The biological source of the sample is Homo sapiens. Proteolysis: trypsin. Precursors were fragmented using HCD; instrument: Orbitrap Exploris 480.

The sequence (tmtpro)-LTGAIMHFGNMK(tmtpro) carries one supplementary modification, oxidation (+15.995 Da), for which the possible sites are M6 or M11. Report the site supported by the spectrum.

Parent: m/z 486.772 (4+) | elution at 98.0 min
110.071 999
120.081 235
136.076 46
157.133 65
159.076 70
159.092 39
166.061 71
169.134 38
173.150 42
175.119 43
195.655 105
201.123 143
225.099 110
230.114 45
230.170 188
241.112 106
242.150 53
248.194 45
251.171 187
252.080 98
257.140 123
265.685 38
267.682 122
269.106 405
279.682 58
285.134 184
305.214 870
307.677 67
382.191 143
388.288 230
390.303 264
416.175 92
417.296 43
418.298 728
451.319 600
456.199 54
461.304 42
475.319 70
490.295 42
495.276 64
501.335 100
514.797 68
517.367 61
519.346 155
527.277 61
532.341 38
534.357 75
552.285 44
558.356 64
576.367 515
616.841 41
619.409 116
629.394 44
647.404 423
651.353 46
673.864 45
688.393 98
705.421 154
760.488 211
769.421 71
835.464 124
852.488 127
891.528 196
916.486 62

The fragment evidence, b7 2+ at 514.797, y4 at 769.421 and b6 at 891.528, agrees with M11 but not with M6. The modification resides on M11; written in full, (tmtpro)-LTGAIMHFGNM(ox)K(tmtpro).

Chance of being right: 99%
Peak labels: 451.32 -> y1 | 769.42 -> y4 | 916.49 -> y5 | 527.28 -> y6 2+ | 418.30 -> b1 | 519.35 -> b2 | 576.37 -> b3 | 647.40 -> b4 | 760.49 -> b5 | 891.53 -> b6 | 514.80 -> b7 2+ | 616.84 -> b9 2+ | 673.86 -> b10 2+ | 534.36 -> y2-CH4SO | 705.42 -> y4-CH4SO | 852.49 -> y5-CH4SO | 495.28 -> y6-CH4SO 2+ | 501.34 -> b2-H2O | 558.36 -> b3-H2O | 629.39 -> b4-H2O | 390.30 -> a1 | 619.41 -> a4 | 159.08 -> TG internal | 230.11 -> TGA internal | 241.11 -> MH-CO internal | 242.15 -> GAI internal | 257.14 -> HF-CO internal | 269.11 -> MH internal | 285.13 -> HF internal | 382.19 -> IMH internal | 416.18 -> MHF internal | 456.20 -> HFGN internal | 110.07 -> immonium H | 120.08 -> immonium F | 305.21 -> tag ion